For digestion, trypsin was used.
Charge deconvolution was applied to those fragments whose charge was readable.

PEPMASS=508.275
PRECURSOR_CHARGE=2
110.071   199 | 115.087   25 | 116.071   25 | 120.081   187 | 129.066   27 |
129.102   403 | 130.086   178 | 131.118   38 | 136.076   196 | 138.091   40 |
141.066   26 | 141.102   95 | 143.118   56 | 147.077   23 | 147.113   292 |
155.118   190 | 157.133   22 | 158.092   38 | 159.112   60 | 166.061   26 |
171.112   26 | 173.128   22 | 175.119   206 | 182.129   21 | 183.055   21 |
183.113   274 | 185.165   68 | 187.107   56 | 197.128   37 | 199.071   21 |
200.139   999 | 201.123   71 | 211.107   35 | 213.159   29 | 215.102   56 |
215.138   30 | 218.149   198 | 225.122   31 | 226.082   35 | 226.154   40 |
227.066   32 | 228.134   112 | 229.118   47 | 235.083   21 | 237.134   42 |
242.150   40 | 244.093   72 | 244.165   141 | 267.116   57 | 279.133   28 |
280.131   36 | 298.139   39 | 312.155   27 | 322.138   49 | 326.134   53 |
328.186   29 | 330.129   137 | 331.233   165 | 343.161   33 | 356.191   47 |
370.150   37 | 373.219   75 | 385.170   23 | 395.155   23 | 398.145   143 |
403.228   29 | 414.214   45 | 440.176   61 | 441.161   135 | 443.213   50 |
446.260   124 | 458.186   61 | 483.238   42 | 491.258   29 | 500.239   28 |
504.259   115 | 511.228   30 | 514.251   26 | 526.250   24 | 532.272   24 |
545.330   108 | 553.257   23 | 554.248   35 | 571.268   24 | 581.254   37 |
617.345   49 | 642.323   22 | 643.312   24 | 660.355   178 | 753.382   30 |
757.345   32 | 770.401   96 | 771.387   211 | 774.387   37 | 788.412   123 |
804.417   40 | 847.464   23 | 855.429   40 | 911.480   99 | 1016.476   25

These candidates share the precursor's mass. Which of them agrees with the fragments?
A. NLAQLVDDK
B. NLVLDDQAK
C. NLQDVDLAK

Best fit: C
b and y ions that find a matching peak: 3 for A, 4 for B and 9 for C.

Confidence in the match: confident
Ions assigned:
147.113,y1+
218.149,y2+
331.233,y3+
446.260,y4+
545.330,y5+
660.355,y6+
788.412,y7+
228.134,b2+
356.191,b3+
129.102,y1-H2O+
130.086,y1-NH3+
201.123,y2-NH3+
770.401,y7-H2O+
771.387,y7-NH3+
211.107,b2-NH3+
553.257,b5-NH3+
200.139,a2+
328.186,int(VDL)
330.129,int(DVD)
343.161,int(QDV)
443.213,int(DVDL)
458.186,int(QDVD)